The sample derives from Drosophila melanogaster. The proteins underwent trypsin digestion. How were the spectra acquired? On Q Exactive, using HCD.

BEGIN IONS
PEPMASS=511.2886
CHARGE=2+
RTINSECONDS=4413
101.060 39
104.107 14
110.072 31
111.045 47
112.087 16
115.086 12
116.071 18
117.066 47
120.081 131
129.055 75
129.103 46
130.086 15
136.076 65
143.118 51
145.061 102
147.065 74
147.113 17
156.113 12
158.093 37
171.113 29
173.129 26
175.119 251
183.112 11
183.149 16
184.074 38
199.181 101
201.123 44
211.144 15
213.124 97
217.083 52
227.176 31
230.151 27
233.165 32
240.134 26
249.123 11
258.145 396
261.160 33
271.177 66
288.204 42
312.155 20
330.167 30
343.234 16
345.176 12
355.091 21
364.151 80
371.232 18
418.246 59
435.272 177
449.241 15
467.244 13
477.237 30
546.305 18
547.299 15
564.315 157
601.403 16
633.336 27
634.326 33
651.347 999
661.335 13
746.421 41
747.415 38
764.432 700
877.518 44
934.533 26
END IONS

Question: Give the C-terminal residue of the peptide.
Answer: Arginine (R)

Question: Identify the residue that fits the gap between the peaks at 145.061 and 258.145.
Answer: They sit 113.084 apart, and that matches leucine or isoleucine (L/I) (residue mass 113.084).

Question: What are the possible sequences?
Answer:
1. SGLLSEFLR - 0.99

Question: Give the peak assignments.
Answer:
112.087 R-NH3 immonium
117.066 a2
120.081 F immonium
143.118 int GL-CO
145.061 b2
158.093 y1-NH3
171.113 int GL
173.129 int LS-CO
175.119 y1
183.112 int LS-H2O
199.181 int LL-CO
201.123 int LS
217.083 int SE
227.176 int LL
230.151 a3
233.165 int FL-CO
240.134 b3-H2O
258.145 b3
261.160 int FL
271.177 y2-NH3
288.204 y2
312.155 int LSE-H2O
330.167 int LSE
343.234 a4
364.151 int SEF
371.232 b4
418.246 y3-NH3
435.272 y3
477.237 int LSEF
546.305 y4-H2O
564.315 y4
633.336 y5-H2O
634.326 y5-NH3
651.347 y5
746.421 y6-H2O
764.432 y6
877.518 y7
934.533 y8

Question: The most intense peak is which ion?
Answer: m/z: 651.347 | Ion: y5 | Description: the last 5 residues (SEFLR), charge 1+

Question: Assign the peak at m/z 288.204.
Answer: m/z 288.204 is identified as y2, representing the last 2 residues (LR), charge 1+.